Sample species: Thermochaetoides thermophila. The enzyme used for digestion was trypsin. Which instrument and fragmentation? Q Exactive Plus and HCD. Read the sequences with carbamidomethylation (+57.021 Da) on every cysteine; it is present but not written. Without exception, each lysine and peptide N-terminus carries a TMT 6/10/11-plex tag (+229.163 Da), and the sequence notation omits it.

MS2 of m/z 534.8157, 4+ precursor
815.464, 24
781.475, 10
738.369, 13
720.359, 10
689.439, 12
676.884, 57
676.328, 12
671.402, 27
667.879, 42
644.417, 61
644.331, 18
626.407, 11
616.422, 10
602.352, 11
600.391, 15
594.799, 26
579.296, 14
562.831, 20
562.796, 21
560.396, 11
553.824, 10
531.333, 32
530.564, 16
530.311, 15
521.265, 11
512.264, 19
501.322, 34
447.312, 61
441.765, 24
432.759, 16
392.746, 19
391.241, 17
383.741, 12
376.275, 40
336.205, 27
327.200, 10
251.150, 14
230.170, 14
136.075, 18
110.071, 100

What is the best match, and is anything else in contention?
TISLHTLEIDIHSAK
Certainty: 99%
Also possible: n/a

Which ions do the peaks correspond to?
m/z 110.07: imm H
m/z 447.31: y2
m/z 644.42: b4
m/z 676.88: b10^2
m/z 667.88: b10-18^2
m/z 376.28: y1
m/z 531.33: b3
m/z 336.21: y4^2
m/z 671.40: y4
m/z 441.77: b6^2
m/z 562.83: b8^2
m/z 392.75: y5^2
m/z 391.24: b5^2
m/z 530.56: p-17^4
m/z 432.76: b6-18^2
m/z 530.31: p-18^4
m/z 230.17: tag ion
m/z 251.15: internal LH
m/z 383.74: y5-18^2
m/z 626.41: b4-18
m/z 553.82: b8-18^2
m/z 616.42: a4
m/z 327.20: y4-18^2
m/z 781.48: b5

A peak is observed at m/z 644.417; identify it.
You are looking at b4 at m/z 644.417, which corresponds to the first 4 residues (TISL), charge 1+.

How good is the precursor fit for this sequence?
The calculated value is m/z 534.8162, and the resulting error is -0.9 ppm.